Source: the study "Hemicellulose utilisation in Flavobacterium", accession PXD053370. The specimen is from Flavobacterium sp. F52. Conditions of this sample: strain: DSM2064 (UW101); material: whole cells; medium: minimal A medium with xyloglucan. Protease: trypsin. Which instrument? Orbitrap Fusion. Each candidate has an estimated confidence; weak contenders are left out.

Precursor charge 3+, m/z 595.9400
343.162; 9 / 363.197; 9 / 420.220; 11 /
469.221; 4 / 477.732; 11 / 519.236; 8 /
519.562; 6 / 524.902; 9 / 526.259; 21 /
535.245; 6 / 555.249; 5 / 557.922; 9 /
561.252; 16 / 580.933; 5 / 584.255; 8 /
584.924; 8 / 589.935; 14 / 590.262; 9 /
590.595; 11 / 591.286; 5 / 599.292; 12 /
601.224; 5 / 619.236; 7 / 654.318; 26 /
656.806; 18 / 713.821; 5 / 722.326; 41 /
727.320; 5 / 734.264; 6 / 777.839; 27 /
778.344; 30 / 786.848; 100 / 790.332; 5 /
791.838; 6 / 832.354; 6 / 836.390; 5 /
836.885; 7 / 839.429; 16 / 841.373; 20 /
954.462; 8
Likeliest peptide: NVEMDKDN(+0.98)GKQYSTR [very high]
Modified residues: deamidation on N8
Elemental formula: C72H116N22O29S
Monoisotopic mass: 1784.7999 Da
Mass error: -1.0 ppm
Explained intensity: 79%
Bond coverage: 11 of 14
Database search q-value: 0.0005
Observed mass: 1784.798 Da
Interpreted peaks: 363.197 (y3), 526.259 (y4), 654.318 (y5), 839.429 (y7), 420.220 (y7 2+), 954.462 (y8), 477.732 (y8 2+), 535.245 (y9 2+), 599.292 (y10 2+), 656.806 (y11 2+), 722.326 (y12 2+), 786.848 (y13 2+), 524.902 (y13 3+), 836.390 (y14 2+), 557.922 (y14 3+), 343.162 (b3), 832.354 (b7), 469.221 (y8-NH3 2+), 713.821 (y12-NH3 2+), 777.839 (y13-H2O 2+), 589.935 (precursor-H2O 3+), 590.262 (precursor-NH3 3+), 590.595 (precursor-NH3 3+ isotope), 778.344 (y13-H2O 2+ isotope), 836.885 (y14 2+ isotope)